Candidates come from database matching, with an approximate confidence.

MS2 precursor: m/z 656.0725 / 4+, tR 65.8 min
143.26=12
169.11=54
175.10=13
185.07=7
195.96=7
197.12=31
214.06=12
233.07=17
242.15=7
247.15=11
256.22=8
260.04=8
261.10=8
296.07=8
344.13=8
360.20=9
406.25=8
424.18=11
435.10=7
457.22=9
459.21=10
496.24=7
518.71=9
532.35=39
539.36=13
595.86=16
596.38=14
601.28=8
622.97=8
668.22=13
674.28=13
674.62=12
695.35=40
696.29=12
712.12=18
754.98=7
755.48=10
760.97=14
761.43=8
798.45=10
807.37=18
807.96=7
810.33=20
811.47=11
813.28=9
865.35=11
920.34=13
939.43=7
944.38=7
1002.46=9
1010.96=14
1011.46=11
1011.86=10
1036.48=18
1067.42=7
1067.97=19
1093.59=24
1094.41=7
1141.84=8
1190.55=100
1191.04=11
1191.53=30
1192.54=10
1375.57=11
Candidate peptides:
  (+57.02)-SPVFLYEDHTGKPGPEDYPLFR - 0.50
Precursor neutral mass: 2620.261 Da
Peaks accounted for: 175.10 (y1), 435.10 (y3), 532.35 (y4), 695.35 (y5), 810.33 (y6), 939.43 (y7), 1036.48 (y8), 518.71 (y8++), 1093.59 (y9), 1190.55 (y10), 595.86 (y10++), 1375.57 (y12), 459.21 (y12+++), 807.37 (y14++), 1010.96 (y17++), 674.28 (y17+++), 1067.97 (y18++), 712.12 (y18+++), 1191.04 (y20++), 242.15 (b2), 601.28 (b5), 798.45 (y14-H2O++), 214.06 (a2), 865.35 (y15++ or a7), 1002.46 (y17-NH3++ or y17-H2O++), 696.29 (y5 isotope), 811.47 (y6 isotope), 1094.41 (y9 isotope)

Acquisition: Digestion: trypsin. How were the ions fragmented? By HCD. Fragments were measured at unit resolution, so match them within 0.5 m/z.